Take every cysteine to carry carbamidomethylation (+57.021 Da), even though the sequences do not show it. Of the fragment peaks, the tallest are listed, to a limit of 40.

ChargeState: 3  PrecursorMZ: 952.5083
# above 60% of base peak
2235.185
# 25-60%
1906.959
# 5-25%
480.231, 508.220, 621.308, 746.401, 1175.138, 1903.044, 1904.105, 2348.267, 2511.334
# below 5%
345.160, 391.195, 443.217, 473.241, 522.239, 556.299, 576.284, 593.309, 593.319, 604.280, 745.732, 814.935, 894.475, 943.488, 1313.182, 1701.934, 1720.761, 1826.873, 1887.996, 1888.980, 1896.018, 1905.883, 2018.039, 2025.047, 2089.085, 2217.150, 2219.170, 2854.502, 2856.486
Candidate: MVNYIPIEGMVSQ(+0.98)NVLNKIHNIQ(+0.98)AK
Match probability: 0.10
Not ruled out: MVNYIPIEGMVSQ(+0.98)N(+0.98)VLNKIHNIQAK, probability 0.10; MVNYIPIEGMVSQ(+0.98)NVLNKIHN(+0.98)IQAK, probability 0.10; MVNYIPIEGMVSQNVLNKIHN(+0.98)IQ(+0.98)AK, probability 0.10
Positional isomers that this scan does not fully resolve.
Assigned peaks for the first candidate: b3 at 345.160, NYI internal at 391.195, a4 at 480.231, b4 at 508.220, a5 at 593.309, b5-NH3 at 604.280, b5 at 621.308, y23++ at 1313.182, y17 at 1896.018, y18 at 2025.047, y20 at 2235.185, y21 at 2348.267, y22 at 2511.334

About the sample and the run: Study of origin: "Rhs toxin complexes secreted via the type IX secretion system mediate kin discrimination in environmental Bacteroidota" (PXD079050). Sample from Chryseobacterium nematophagum. Experimental condition: material: culture supernatant (secreted proteins); genotype: wild type; time: overnight culture; extract: TCA precipitation. Proteolytic enzyme: trypsin. Spectrometer: timsTOF HT.